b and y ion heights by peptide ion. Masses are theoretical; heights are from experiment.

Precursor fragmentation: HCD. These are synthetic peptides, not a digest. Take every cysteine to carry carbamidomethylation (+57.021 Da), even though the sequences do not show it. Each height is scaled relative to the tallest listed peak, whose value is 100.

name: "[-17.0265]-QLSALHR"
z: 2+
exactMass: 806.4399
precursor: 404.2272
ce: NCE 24
mz_array: [633.34,583.33,496.30,425.26,383.19,348.71,312.18,292.17,248.65,225.12,175.12]
intensity_array: [11,49,35,90,44,6,100,99,28,11,42]
annotation: ["b6","y5","y4","y3","b4","y6++","y2","y5++","y4++","b2","y1"]

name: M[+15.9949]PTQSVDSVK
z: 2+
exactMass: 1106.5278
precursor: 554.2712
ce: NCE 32
mz_array: [960.50,863.45,862.36,775.33,762.40,660.30,634.34,561.23,547.31,480.75,474.20,448.24,432.23,381.70,346.14,333.21,246.18,245.10,147.11]
intensity_array: [54,78,7,10,41,2,100,5,30,67,7,57,5,1,10,53,16,69,66]
annotation: ["y9","y8","b8","b7","y7","b6","y6","b5","y5","y9++","b4","y4","y8++","y7++","b3","y3","y2","b2","y1"]

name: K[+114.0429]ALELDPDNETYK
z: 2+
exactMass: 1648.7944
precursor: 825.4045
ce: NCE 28
mz_array: [1407.66,1340.63,1336.63,1223.54,1094.50,996.50,981.42,866.39,784.42,669.39,654.31,556.31,427.27,411.22,314.18,310.18,147.11]
intensity_array: [14,5,52,41,41,5,40,100,31,18,16,18,37,7,24,13,8]
annotation: ["y12","b11","y11","y10","y9","b8","y8","y7","b6","b5","y5","b4","b3","y3","b2","y2","y1"]

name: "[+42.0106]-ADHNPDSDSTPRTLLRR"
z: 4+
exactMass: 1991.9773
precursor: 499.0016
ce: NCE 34
mz_array: [894.32,814.43,757.41,708.88,692.26,651.37,607.85,550.34,543.29,505.27,480.18,472.92,456.30,434.58,405.57,367.23,366.14,338.22,304.53,175.12]
intensity_array: [7,3,8,28,7,44,14,45,6,64,73,3,25,29,3,100,48,3,4,46]
annotation: ["b8","y14++","y13++","y12++","b6","y11++","y10++","y9++","y14+++","y13+++","b4","y12+++","y7++","y11+++","y10+++","y9+++","b3","y8+++","y7+++","y1"]

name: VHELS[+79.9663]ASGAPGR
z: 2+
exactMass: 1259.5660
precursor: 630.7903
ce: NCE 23
mz_array: [1024.45,932.39,895.40,861.35,804.33,782.32,717.30,615.32,581.26,544.28,479.26,457.25,400.23,366.18,329.19,237.13,175.12]
intensity_array: [45,40,22,9,7,22,8,21,100,23,19,17,10,43,62,78,7]
annotation: ["y10","b9","y9","b8","b7","y8","b6","y7","y11++","y6","b4","y5","y4","b3","y3","b2","y1"]

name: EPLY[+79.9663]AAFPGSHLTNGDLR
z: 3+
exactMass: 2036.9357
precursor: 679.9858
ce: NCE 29
mz_array: [1166.59,1069.54,1012.52,925.48,906.43,849.89,788.43,728.37,725.29,692.85,675.34,657.33,583.80,574.29,535.27,506.76,463.25,460.25,288.20,227.10,175.12]
intensity_array: [14,3,2,5,5,12,11,25,2,14,18,33,100,4,4,3,5,2,48,2,3]
annotation: ["y11","y10","y9","y8","y16++","y15++","y7","y14++","b6","y13++","y6","y12++","y11++","y5","y10++","y9++","y8++","y4","y2","b2","y1"]

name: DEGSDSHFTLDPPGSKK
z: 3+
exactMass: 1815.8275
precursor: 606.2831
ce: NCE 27
mz_array: [1204.48,1089.59,976.36,942.53,875.32,851.41,841.48,786.89,758.38,728.39,714.86,657.35,613.83,613.37,602.74,516.31,488.69,419.26,364.70,307.19,302.10,258.66,245.08,147.11]
intensity_array: [12,2,3,3,2,1,3,100,10,6,7,6,3,78,3,12,2,1,2,39,4,1,34,2]
annotation: ["b11","y10","b9","y9","b8","y16++","y8","y15++","y14++","y7","y13++","y12++","y11++","y6","b11++","y5","b9++","y4","y7++","y6++","b3","y5++","b2","y1"]

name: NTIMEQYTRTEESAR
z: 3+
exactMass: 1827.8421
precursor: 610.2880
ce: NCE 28
mz_array: [857.91,807.38,750.84,692.32,685.32,620.80,556.77,475.24,462.23,333.19,329.18,216.10,175.12]
intensity_array: [4,69,100,2,29,12,6,2,2,2,5,13,2]
annotation: ["y14++","y13++","y12++","y6","y11++","y10++","y9++","y8++","y4","y3","b3","b2","y1"]

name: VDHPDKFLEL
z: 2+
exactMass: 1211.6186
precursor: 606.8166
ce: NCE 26
mz_array: [1113.56,1081.53,998.53,952.49,861.47,839.40,764.42,692.34,649.39,564.24,557.28,541.27,521.30,499.77,476.75,431.24,374.23,352.16,261.14,215.10,132.10]
intensity_array: [1,11,5,42,100,11,4,9,4,6,21,77,2,93,18,3,4,86,13,4,8]
annotation: ["y9","b9","y8","b8","y7","b7","y6","b6","y5","b5","y9++","b9++","y4","y8++","b8++","y7++","y3","b3","y2","b2","y1"]

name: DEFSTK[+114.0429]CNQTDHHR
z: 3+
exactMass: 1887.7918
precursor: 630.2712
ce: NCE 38
mz_array: [1309.58,1067.44,907.41,822.87,793.37,749.33,705.82,665.31,655.29,564.26,534.23,479.18,454.21,449.24,397.19,392.15,333.16,312.18,245.08,225.12,175.12]
intensity_array: [4,51,34,8,21,31,19,46,23,31,16,1,5,100,2,9,2,56,100,11,57]
annotation: ["y9","y8","y7","y12++","y6","y11++","y10++","y5","y9++","y4","y8++","b4","y7++","y3","y6++","b3","y5++","y2","b2","y3++","y1"]

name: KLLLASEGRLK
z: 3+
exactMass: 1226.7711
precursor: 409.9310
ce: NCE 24
mz_array: [873.52,760.43,755.47,689.39,626.42,602.36,550.35,541.34,539.39,493.80,484.80,473.32,468.35,437.26,380.72,355.27,345.20,313.72,301.68,242.19,237.16,147.11]
intensity_array: [11,27,2,41,6,25,100,11,21,78,10,34,25,25,18,8,25,2,6,4,15,5]
annotation: ["y8","y7","b7","y6","b6","y5","y10++","b10++","b5","y9++","b9++","y4","b4","y8++","y7++","b3","y6++","b6++","y5++","b2","y4++","y1"]

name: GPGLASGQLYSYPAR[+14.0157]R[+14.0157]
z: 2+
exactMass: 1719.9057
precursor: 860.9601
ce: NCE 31
mz_array: [1532.79,1396.73,1325.70,1053.58,940.50,832.45,783.92,781.42,698.87,663.35,619.84,527.34,396.22,325.19,212.10,189.13,155.08]
intensity_array: [35,9,8,9,21,11,47,10,26,20,25,12,11,13,31,100,23]
annotation: ["b15","y12","y11","y8","y7","y15++","y14++","b9","y12++","y11++","y10++","y4","b5","b4","b3","y1","b2"]

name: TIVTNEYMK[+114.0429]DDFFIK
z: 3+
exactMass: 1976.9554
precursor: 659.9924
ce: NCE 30
mz_array: [1449.67,1320.63,1157.57,1026.53,938.96,882.42,832.88,784.39,782.36,725.34,669.36,579.29,554.33,407.27,314.21,260.20,215.14,147.11]
intensity_array: [7,28,42,44,6,64,45,42,26,12,19,13,18,21,7,25,100,35]
annotation: ["y10","y9","y8","y7","y14++","y13++","y12++","y6","y11++","y10++","y5","y8++","y4","y3","b3","y2","b2","y1"]

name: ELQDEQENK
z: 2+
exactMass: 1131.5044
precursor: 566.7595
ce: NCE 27
mz_array: [890.39,872.36,762.33,647.30,518.26,502.24,486.22,445.70,390.20,371.19,261.16,243.13,147.11]
intensity_array: [58,10,100,29,23,7,2,42,21,7,29,14,14]
annotation: ["y7","b7","y6","y5","y4","y8++","b4","y7++","y3","b3","y2","b2","y1"]